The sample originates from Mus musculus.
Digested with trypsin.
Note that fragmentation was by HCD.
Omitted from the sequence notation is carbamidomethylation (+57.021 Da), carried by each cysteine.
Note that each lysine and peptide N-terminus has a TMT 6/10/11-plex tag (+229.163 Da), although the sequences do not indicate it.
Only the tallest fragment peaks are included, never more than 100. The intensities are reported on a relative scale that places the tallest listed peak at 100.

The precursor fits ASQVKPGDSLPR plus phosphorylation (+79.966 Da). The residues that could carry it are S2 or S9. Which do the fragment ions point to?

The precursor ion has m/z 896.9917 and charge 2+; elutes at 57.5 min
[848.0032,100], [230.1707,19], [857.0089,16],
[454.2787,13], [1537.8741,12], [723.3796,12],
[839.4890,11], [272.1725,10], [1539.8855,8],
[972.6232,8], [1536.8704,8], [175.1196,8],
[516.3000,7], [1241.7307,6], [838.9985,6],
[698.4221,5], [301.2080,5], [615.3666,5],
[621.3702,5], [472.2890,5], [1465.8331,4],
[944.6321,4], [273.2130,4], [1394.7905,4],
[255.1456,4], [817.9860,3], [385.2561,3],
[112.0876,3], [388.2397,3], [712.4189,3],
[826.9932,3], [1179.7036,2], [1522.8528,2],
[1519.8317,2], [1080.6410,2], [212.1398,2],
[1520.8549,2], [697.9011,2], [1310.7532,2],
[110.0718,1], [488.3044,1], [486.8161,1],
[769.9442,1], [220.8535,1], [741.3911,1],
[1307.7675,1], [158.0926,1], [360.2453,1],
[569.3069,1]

Answer: S9 (ASQVKPGDS[+79.9663]LPR). Fits S9, not S2: b3 at 516.3000, b5 at 972.6232 and b8 at 1241.7307.

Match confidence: 99%
Peak identities: y1 = 175.1196, y2 = 272.1725, y3 = 385.2561, b1 = 301.2080, b2 = 388.2397, b3 = 516.3000, b4 = 615.3666, b5 = 972.6232, b8 = 1241.7307, b8^2+ = 621.3702, y1-17 = 158.0926, y2-17 = 255.1456, y4-98 = 454.2787, y5-98 = 569.3069, y7-98 = 723.3796, y8-98 = 1080.6410, y9-98 = 1179.7036, y10-98 = 1307.7675, y11-98 = 1394.7905, y11-98^2+ = 697.9011, b9-98 = 1310.7532, b10-98^2+ = 712.4189, a1 = 273.2130, a2 = 360.2453, a3 = 488.3044, a5 = 944.6321, parent-98^2+ = 848.0032, immonium R-17 = 112.0876, whole tag = 230.1707